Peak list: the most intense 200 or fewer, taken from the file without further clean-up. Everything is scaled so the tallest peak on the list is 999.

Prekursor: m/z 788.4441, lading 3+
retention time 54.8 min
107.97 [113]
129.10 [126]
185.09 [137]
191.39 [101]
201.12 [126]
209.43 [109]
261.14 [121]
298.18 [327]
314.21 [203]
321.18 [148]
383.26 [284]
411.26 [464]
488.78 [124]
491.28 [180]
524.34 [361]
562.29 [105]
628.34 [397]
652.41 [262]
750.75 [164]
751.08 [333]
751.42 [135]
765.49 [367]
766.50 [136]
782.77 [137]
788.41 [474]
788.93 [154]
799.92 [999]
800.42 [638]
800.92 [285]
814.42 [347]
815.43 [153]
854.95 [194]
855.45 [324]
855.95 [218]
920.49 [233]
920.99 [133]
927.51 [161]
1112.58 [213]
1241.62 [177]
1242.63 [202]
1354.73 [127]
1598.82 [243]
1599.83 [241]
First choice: IPSLILQPFLENALWHGLSSK, probability 0.98
Modified residues: none
Chemical formula: C112H175N27O29
Theoretical neutral mass: 2362.3049 Da
Precursor error: +2.4 ppm
Backbone bonds with an ion: 12 of 20
Source protein: Signal transduction histidine kinase, LytS (Celly_1674, F0RAU2)
Ion assignments: 799.92 y(14)++; 800.42 y(14)++ M+1; 411.26 b(4); 628.34 y(6); 765.49 b(7); 524.34 b(5); 814.42 y(7); 751.08 y(20)+++ M+1; 298.18 b(3); 855.45 y(15)-NH3++; 800.92 y(14)++ M+2; 383.26 a(4); 652.41 int(PSLILQ); 1598.82 y(14); 1599.83 y(14) M+1; 920.49 y(16)++; 855.95 y(15)-NH3++ M+1; 1112.58 y(10); 314.21 int(SLI); 1242.63 y(11) M+1; 854.95 y(15)-H2O++; 491.28 y(5); 1241.62 y(11); 750.75 y(20)+++; 927.51 y(8); 815.43 y(7) M+1; 321.18 y(3); 185.09 int(PS); 782.77 parent-NH3+++; 766.50 b(7) M+1; 751.42 y(20)+++ M+2; 920.99 y(16)++ M+1; 129.10 y(1)-H2O; 201.12 int(SL)

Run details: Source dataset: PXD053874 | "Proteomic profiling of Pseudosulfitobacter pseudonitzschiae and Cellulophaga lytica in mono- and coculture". Species in the dataset: Cellulophaga lytica and Pseudosulfitobacter pseudonitzschiae. Sample conditions: material: cells from agar colonies; medium: RMAR agar (1.2% agar). Peptides were produced with trypsin as the protease. How were the spectra acquired? On Orbitrap Exploris 480, using HCD.